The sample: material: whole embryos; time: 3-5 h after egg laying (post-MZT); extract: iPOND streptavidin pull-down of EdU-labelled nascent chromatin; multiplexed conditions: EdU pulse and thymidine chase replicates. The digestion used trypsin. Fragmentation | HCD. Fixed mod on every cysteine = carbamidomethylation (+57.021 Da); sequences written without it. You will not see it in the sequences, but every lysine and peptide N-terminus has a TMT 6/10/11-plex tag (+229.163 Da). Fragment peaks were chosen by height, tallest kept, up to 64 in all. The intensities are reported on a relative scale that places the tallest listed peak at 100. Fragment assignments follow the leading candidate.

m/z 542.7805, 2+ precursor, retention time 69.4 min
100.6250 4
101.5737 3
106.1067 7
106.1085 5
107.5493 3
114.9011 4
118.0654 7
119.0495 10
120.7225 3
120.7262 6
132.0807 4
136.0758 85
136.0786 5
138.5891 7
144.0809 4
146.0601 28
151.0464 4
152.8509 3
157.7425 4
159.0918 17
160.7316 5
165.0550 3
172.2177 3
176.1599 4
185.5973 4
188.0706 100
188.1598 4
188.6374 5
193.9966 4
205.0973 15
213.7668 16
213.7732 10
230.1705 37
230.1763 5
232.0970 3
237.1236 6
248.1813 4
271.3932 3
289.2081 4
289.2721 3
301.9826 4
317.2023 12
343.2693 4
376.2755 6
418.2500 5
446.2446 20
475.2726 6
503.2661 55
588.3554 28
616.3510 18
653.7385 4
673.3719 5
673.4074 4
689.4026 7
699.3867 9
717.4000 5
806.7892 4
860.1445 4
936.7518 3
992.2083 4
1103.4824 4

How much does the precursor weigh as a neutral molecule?
(m/z − 1.00728) × 2 = 1083.546 Da.

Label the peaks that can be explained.
y(1) at 205.0973, b(1) at 317.2023, b(2) at 446.2446, b(3) at 503.2661, b(4) at 616.3510, b(5) at 717.4000, b(5)-H2O at 699.3867, a(1) at 289.2081, a(2) at 418.2500, a(3) at 475.2726, a(4) at 588.3554, a(5) at 689.4026, Imm-Y at 136.0758, Imm-W at 159.0918, tag ion at 230.1705

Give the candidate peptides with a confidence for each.
SEGITYW 99%

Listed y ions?
y1.

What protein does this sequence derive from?
Fanconi anemia group I protein homolog (Fanci, A1Z7L1), residues 36 to 42 (not unique: other genes encoding it, 1).